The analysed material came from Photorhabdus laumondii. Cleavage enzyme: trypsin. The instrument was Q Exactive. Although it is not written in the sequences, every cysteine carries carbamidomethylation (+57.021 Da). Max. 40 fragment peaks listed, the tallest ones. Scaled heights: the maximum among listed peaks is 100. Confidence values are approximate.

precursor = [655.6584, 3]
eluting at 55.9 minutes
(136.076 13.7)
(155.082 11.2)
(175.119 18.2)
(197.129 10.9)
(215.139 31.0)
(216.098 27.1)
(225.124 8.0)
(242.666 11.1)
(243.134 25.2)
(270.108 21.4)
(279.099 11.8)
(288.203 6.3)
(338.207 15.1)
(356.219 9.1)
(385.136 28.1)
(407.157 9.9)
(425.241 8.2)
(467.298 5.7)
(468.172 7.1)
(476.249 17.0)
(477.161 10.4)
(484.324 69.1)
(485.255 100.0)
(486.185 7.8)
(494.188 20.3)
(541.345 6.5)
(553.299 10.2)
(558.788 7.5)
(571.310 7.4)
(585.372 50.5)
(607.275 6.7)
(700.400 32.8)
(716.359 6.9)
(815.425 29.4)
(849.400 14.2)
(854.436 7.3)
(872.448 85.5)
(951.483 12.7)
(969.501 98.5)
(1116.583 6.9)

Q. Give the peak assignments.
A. 485.255 = y9++, 969.501 = y9+, 872.448 = y8+, 484.324 = y4+, 585.372 = y5+, 700.400 = y6+, 215.139 = a2+, 815.425 = y7+, 385.136 = internal-PGDD, 216.098 = internal-SQ, 243.134 = b2+, 270.108 = internal-PGD, 494.188 = internal-SQYD, 175.119 = y1+, 476.249 = y9-H2O++, 338.207 = b3-H2O+, 849.400 = b7+, 136.076 = imm(Y), 951.483 = y9-H2O+, 279.099 = internal-YD, 155.082 = internal-PG, 242.666 = y4++, 197.129 = internal-PV, 553.299 = b5-H2O+, 407.157 = internal-QYD, 356.219 = b3+, 425.241 = b4-H2O+, 225.124 = b2-H2O+, 486.185 = internal-PGDDT, 558.788 = y10++, 571.310 = b5+, 854.436 = y8-H2O+, 716.359 = b6-H2O+, 288.203 = y2+, 467.298 = y4-NH3+

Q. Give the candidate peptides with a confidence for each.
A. ELLSQYDFPGDDTPVIR [99%]

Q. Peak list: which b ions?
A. b2, b3, b5 and b7.

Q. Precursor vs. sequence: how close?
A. The calculated m/z is 655.6582, so the error is +0.3 ppm.